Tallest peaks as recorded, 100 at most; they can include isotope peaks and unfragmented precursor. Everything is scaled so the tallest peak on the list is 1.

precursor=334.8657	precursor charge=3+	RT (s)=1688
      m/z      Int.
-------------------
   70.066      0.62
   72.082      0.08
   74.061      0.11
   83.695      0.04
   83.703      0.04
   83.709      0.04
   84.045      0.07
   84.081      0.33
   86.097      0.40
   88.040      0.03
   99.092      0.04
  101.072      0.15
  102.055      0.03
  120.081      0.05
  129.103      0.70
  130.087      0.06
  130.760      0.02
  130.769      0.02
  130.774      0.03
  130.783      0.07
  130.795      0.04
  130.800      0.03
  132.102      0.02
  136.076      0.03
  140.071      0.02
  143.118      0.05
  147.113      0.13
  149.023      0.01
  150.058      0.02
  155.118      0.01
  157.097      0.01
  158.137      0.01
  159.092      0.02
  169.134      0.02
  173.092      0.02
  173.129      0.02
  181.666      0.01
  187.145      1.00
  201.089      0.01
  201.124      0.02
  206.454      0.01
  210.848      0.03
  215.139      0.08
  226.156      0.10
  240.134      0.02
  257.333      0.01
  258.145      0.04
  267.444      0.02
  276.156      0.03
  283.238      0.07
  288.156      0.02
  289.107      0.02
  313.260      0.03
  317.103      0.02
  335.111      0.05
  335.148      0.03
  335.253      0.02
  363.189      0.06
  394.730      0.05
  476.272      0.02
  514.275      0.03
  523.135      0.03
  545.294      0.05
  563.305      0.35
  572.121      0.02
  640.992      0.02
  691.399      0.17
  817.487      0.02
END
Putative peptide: TIPKSLSEK (confident, 99%)
PTMs: none
Molecular formula: C44H79N11O15
Monoisotopic mass: 1001.5757 Da
Precursor error: -0.4 ppm
Intensity explained: 76%
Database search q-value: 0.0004
Identified fragments: 147.113 -> y1, 74.061 -> y1^2, 276.156 -> y2, 363.189 -> y3, 476.272 -> y4, 563.305 -> y5, 691.399 -> y6, 394.730 -> y7^2, 215.139 -> b2, 129.103 -> y1-18, 130.087 -> y1-17, 258.145 -> y2-18, 173.092 -> y3-18^2, 545.294 -> y5-18, 187.145 -> a2, 173.129 -> internal SL-28, 201.124 -> internal SL, 226.156 -> internal PK, 288.156 -> internal SLS, 70.066 -> imm P, 84.045 -> imm E-18, 84.081 -> imm K-17, 86.097 -> imm L/I, 102.055 -> imm E

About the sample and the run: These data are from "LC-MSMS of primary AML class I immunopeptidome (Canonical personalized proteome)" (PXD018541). The origin of the sample is Homo sapiens. Sample conditions: material: leukemic blasts; clinical group: acute myeloid leukemia; extract: MHC class I peptides. These peptides were analyzed without prior protease digestion. Data were collected on Q Exactive HF.